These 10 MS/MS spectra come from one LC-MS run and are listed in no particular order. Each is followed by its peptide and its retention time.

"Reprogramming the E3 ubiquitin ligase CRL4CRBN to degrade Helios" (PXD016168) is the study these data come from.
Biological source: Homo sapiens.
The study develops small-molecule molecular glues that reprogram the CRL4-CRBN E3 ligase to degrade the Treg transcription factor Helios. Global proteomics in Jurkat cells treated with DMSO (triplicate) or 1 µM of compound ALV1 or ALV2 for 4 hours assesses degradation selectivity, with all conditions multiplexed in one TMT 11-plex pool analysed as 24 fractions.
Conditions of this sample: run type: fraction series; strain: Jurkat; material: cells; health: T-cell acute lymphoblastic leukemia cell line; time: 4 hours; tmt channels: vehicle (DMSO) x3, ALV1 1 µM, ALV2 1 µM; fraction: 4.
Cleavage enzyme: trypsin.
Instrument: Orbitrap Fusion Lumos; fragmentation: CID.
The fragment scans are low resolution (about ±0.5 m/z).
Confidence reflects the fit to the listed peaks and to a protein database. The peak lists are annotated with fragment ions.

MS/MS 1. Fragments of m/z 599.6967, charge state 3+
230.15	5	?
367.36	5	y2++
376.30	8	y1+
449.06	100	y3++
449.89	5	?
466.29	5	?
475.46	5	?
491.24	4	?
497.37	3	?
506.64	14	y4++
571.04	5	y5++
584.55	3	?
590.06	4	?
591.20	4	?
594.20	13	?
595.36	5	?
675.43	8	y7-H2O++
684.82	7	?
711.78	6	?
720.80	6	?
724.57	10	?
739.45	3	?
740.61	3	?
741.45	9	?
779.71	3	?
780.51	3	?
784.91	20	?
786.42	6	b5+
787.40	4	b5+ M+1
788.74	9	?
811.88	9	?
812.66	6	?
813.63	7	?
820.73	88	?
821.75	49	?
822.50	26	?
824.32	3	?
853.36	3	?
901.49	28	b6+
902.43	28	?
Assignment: (tmt)-SLNLEDYK(tmt)K(tmt)
ID confidence: 99%
Eluted at 73.7 min

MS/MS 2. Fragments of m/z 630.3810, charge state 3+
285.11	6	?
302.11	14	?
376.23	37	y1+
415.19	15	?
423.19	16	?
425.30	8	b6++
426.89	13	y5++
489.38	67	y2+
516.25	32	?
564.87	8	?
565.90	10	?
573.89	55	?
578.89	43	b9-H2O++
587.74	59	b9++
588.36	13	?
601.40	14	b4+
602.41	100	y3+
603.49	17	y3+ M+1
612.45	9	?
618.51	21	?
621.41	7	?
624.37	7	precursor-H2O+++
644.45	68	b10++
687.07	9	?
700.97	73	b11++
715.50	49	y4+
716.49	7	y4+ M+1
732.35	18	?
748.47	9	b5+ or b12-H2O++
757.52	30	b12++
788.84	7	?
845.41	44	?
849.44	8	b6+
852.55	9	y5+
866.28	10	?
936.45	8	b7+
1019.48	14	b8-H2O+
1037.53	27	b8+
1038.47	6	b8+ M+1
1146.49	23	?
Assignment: (tmt)-GLSNFTSTHLLLK(tmt)
ID confidence: 99%
Eluted at 130.4 min

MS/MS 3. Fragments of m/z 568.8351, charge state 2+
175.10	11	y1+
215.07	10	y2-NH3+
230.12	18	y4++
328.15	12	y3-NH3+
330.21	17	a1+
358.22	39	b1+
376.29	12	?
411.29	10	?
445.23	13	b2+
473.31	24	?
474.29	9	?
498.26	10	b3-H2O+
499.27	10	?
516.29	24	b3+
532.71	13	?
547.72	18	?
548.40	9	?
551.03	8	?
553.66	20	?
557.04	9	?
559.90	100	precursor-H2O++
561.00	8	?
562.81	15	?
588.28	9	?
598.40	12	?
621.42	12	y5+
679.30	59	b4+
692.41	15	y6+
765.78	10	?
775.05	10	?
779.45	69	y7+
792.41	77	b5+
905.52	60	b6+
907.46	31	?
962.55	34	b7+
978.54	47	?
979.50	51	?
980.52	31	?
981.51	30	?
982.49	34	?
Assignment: (tmt)-QSAYLLGR
ID confidence: 99%
Eluted at 41.0 min

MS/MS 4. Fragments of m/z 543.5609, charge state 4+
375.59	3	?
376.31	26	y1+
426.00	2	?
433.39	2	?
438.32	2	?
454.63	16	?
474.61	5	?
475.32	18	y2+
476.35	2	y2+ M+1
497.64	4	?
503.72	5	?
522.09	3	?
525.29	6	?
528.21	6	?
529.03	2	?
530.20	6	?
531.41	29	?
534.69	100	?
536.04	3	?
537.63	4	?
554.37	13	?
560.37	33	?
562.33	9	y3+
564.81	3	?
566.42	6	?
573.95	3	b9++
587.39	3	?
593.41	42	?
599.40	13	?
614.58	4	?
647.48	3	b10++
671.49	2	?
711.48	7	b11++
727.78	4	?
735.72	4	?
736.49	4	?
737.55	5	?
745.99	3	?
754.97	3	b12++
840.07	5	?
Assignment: (tmt)-SRPFTVAASFQSTSVK(tmt)
ID confidence: 99%
Eluted at 83.2 min

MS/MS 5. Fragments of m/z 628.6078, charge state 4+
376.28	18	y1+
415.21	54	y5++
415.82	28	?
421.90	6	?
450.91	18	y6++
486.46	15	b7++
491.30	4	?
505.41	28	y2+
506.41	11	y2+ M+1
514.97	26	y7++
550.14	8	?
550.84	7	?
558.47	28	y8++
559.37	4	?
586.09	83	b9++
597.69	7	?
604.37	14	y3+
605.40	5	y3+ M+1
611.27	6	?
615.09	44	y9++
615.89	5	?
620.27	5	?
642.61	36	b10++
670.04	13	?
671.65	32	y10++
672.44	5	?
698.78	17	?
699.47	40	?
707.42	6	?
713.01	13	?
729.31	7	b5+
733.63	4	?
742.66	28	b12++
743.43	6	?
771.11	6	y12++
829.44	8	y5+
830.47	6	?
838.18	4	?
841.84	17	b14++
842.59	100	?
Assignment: (tmt)-LEGEALEQAIISQAPQVEK(tmt)
ID confidence: 99%
Eluted at 183.7 min

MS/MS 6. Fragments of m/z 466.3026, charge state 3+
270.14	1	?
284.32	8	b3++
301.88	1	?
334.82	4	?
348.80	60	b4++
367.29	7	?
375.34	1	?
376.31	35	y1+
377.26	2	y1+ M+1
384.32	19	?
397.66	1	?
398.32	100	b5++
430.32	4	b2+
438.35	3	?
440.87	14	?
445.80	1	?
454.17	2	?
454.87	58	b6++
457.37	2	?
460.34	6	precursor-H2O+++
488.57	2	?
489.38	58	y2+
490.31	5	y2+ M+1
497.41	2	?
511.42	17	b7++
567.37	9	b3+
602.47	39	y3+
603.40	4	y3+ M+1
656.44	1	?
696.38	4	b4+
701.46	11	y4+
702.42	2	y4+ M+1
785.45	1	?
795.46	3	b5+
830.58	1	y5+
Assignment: (tmt)-SIHEVILK(tmt)
ID confidence: 99%
Eluted at 56.2 min

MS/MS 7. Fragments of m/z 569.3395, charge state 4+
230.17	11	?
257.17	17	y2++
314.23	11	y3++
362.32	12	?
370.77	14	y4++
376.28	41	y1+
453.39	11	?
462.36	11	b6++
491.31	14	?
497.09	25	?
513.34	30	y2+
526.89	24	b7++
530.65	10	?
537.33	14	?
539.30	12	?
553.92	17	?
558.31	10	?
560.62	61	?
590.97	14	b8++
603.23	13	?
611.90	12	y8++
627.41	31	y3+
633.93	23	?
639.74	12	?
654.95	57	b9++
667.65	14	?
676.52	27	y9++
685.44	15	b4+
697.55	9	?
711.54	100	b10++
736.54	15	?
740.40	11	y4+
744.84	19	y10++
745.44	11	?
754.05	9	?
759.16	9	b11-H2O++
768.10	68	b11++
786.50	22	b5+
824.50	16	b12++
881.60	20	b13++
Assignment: (tmt)-TIQLTHEQQLILNHK(tmt)
ID confidence: 99%
Eluted at 77.5 min

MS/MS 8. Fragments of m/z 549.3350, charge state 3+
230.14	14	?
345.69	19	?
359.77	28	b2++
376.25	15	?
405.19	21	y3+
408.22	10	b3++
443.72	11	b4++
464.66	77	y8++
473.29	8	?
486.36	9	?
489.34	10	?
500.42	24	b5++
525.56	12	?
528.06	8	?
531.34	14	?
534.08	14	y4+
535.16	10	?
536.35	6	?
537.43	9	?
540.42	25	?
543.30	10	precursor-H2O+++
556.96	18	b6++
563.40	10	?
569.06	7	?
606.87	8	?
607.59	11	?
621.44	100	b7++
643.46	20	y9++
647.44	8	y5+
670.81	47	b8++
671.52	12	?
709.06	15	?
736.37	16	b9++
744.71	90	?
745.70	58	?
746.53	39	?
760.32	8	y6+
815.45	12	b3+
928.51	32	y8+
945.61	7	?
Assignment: (tmt)-MK(tmt)PALLEVMR
ID confidence: 99%
Eluted at 119.0 min

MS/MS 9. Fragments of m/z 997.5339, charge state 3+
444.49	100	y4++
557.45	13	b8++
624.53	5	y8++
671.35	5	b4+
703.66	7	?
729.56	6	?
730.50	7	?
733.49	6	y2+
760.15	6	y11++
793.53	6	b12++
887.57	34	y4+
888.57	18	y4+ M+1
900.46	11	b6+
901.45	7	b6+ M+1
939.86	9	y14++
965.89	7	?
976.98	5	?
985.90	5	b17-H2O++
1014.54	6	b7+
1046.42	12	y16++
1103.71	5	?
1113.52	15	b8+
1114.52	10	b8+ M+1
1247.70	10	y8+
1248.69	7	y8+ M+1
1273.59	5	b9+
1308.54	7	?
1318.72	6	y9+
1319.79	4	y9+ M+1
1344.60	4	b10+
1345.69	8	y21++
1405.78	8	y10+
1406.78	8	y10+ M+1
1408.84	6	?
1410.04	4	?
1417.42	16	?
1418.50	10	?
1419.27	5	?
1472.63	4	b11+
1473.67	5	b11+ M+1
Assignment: (tmt)-ALQENDNVC(cam)AQLSAGSTDPGK(tmt)K(tmt)
ID confidence: 99%
Eluted at 64.5 min

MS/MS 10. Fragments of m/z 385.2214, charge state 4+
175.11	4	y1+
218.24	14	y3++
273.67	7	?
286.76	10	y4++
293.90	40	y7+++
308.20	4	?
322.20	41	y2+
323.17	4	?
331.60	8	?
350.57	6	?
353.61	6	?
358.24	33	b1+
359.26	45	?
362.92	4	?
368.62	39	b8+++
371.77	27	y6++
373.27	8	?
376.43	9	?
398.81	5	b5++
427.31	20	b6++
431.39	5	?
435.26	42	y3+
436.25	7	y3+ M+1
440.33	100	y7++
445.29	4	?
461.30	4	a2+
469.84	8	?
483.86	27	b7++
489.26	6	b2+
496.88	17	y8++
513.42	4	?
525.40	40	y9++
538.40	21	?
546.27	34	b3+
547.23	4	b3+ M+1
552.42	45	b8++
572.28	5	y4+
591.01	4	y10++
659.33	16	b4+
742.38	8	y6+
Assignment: (tmt)-QMGLHGLHLFR
ID confidence: 99%
Eluted at 69.1 min